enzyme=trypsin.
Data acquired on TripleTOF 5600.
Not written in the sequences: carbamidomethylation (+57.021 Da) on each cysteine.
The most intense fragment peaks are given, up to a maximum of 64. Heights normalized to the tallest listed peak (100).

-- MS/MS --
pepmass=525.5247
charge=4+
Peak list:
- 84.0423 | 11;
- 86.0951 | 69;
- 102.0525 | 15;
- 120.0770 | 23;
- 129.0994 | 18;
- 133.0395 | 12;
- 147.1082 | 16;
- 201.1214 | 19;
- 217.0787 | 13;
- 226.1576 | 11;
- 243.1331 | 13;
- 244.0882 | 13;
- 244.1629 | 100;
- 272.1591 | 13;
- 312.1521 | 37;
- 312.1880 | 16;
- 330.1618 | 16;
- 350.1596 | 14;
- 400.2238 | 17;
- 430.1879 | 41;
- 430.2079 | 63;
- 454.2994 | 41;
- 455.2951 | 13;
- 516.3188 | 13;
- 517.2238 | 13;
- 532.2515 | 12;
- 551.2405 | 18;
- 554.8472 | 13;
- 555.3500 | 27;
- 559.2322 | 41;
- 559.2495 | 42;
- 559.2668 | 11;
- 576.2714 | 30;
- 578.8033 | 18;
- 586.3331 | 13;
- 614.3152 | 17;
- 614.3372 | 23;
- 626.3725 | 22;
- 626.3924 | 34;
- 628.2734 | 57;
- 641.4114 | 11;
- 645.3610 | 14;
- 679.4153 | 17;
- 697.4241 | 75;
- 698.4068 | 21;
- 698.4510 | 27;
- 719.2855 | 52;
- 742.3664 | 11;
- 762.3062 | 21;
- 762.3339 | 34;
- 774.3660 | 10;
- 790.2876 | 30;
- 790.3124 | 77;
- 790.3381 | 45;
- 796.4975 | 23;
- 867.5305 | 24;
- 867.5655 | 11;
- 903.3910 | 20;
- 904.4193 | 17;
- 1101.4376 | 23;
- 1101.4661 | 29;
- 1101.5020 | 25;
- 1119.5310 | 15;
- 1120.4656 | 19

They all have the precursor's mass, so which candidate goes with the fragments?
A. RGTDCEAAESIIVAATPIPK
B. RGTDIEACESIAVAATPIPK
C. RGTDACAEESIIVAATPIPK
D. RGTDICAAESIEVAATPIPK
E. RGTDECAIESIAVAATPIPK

Option E: RGTDECAIESIAVAATPIPK.

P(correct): 99%
Ions assigned: y2 (244.16), b7 (790.31), y7 (697.42), Imm-L/I (86.10), b4 (430.21), b6 (719.29), b5 (559.25), y4 (454.30), y6 (626.39), b10-H2O (1101.47), y5 (555.35), y9 (867.53), y8 (796.50), b8 (903.39), SI internal (201.12), b10-H2O^2 (551.24), y7-H2O (679.42), SIA internal (272.16), IE internal (243.13)